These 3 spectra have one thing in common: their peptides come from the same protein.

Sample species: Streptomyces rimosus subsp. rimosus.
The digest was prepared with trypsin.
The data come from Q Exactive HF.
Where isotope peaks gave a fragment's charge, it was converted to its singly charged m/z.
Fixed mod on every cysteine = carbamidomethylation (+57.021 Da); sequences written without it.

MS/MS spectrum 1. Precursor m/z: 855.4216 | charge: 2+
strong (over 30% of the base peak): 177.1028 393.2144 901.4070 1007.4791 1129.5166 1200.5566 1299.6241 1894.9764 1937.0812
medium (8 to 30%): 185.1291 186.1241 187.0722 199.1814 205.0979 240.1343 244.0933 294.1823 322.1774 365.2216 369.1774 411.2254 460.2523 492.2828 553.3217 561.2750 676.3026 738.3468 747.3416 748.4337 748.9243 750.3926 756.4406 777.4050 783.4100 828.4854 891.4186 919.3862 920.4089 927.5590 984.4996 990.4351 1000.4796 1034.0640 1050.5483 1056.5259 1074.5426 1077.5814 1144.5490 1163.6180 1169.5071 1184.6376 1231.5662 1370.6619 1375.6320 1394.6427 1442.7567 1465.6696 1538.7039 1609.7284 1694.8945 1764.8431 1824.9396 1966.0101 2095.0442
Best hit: EPLAVAEVYYDLGDR
P(correct): 99%
Annotation:
322.1774,b3-18
393.2144,b4-18
411.2254,b4
460.2523,y4
492.2828,b5-18
738.3468,y6
901.4070,y7
1000.4796,y8
1129.5166,y9
1200.5566,y10
1299.6241,y11
1370.6619,y12

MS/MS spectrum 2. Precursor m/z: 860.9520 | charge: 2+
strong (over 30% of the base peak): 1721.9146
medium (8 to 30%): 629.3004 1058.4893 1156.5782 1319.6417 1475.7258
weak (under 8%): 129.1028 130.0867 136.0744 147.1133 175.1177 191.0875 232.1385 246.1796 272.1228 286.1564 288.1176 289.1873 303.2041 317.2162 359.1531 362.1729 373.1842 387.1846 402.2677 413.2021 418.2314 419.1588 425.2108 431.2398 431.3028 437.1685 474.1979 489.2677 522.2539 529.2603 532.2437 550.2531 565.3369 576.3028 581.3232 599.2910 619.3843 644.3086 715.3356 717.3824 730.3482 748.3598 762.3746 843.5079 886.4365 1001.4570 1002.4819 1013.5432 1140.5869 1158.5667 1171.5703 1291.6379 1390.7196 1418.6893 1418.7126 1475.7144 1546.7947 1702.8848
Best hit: STVHRPSYLDYVGVK
P(correct): 99%
Annotation:
129.1028,y1-18
130.0867,y1-17
136.0744,imm. Y
147.1133,y1
246.1796,y2
303.2041,y3
402.2677,y4
425.2108,b4
565.3369,y5
581.3232,b5
717.3824,y12^2+
1140.5869,y10
1156.5782,b10
1319.6417,b11
1390.7196,a12
1418.7126,b12
1475.7258,b13

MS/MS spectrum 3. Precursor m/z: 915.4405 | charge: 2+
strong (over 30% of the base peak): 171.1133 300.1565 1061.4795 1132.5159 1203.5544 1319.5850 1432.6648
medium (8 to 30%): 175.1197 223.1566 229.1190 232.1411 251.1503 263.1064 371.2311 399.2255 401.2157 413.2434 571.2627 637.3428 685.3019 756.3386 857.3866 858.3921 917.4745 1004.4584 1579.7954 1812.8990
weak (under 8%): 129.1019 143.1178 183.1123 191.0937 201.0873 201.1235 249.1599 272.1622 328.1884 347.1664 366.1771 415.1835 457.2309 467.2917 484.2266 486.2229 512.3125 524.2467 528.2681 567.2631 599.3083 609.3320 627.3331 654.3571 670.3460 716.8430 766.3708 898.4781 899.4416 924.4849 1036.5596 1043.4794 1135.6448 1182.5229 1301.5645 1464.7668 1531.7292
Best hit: VAEVLDAAGFTANSHDGR
P(correct): 99%
Annotation:
143.1178,a2
171.1133,b2
175.1197,y1
201.0873,int(AE)
201.1235,int(EV-28)
229.1190,int(EV)
232.1411,y2
272.1622,a3
300.1565,b3
328.1884,int(VLD)
347.1664,y3
371.2311,a4
399.2255,b4
413.2434,int(AEVL)
457.2309,int(EVLD)
484.2266,y4
512.3125,b5
571.2627,y5
609.3320,b6-18
627.3331,b6
685.3019,y6
756.3386,y7
857.3866,y8
1004.4584,y9
1061.4795,y10
1132.5159,y11
1203.5544,y12
1301.5645,y13-17

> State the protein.
NAD-specific glutamate dehydrogenase (gdhB2, A0ABY3Z564).